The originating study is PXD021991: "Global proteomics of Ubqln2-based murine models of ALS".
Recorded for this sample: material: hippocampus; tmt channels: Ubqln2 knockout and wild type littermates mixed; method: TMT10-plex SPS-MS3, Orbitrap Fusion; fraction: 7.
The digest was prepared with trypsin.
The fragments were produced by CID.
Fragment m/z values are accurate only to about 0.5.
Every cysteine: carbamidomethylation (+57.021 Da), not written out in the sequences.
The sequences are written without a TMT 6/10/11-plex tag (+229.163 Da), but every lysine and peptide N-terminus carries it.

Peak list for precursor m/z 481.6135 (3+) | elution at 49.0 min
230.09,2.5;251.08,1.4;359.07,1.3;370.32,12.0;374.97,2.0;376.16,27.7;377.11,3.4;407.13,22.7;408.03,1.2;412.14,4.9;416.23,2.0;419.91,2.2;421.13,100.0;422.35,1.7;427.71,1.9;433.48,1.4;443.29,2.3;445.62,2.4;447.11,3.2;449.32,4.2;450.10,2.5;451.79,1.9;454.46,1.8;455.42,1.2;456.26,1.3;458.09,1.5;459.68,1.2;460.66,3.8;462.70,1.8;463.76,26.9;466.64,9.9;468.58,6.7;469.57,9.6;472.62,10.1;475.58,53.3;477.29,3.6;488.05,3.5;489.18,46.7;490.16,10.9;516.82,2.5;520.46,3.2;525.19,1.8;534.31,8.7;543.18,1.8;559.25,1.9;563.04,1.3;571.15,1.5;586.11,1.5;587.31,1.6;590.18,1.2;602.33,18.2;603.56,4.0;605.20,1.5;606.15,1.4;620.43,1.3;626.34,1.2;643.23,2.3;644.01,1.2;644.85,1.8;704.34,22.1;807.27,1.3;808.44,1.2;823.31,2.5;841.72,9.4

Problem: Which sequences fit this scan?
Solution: EETDHLIK
Conf.: 0.99
Other candidates: none found

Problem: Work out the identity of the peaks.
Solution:
370.32  y4^2
376.16  y1
377.11  y1 iso1
412.14  b5-H2O^2
421.13  b5^2
475.58  precursor-H2O^3
488.05  b2
489.18  y2
490.16  y2 iso1
534.31  b7^2
602.33  y3
704.34  b4
823.31  b5-H2O

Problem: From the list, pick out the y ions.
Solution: y1, y2, y3 and y4.